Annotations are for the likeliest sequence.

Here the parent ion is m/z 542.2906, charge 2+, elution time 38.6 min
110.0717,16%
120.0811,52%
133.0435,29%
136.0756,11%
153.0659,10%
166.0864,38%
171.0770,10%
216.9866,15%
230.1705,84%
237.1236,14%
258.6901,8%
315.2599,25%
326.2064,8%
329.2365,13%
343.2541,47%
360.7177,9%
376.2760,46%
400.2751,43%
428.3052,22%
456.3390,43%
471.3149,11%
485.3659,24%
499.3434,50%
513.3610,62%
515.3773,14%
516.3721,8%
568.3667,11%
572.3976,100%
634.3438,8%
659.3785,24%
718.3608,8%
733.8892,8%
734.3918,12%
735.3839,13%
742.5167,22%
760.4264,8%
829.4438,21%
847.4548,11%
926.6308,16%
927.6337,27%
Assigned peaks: 166.0864: y1, 237.1236: y2, 329.2365: b1, 428.3052: b2, 499.3434: b3, 659.3785: b4, 760.4264: b5, 847.4548: b6, 829.4438: b6-H2O, 120.0811: imm F, 133.0435: imm C(cam), 230.1705: cleaved tag
Peptide: [+229.1629]-VVAC[+57.0215]TSAF
Confidence in the match: near certain
Modified residues: a TMT 6/10/11-plex tag on the N-terminus and carbamidomethylation on C4; Molecular formula: C45[13C]4H79N10[15N]O14S; Theoretical neutral mass: 1082.5633 Da; Precursor mass error: +3.1 ppm; Bonds covered: 7 of 7; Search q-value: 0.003; From protein: Flavin reductase (NADPH) (Blvrb, A0A8I5ZUN1); Residues: 106-113; Organism: Rattus norvegicus; Measured neutral mass: 1082.567 Da; Peptide ends: one end was not made by the enzyme; Residues the ladder does not order: none

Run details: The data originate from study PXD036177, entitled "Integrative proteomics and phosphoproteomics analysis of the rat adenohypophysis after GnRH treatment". The sample originates from Rattus norvegicus. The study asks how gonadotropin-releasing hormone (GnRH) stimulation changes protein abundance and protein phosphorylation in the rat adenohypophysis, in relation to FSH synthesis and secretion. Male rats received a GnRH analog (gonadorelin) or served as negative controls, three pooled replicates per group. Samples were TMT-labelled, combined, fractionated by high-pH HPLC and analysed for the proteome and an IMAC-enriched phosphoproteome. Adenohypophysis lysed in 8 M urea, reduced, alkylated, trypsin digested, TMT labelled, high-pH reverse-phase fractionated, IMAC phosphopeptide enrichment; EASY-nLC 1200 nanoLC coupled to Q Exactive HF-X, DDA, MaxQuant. Conditions of this sample: material: adenohypophysis; multiplexed conditions: negative control and GnRH (gonadorelin) treated. Digested with trypsin. Fragmentation method: HCD.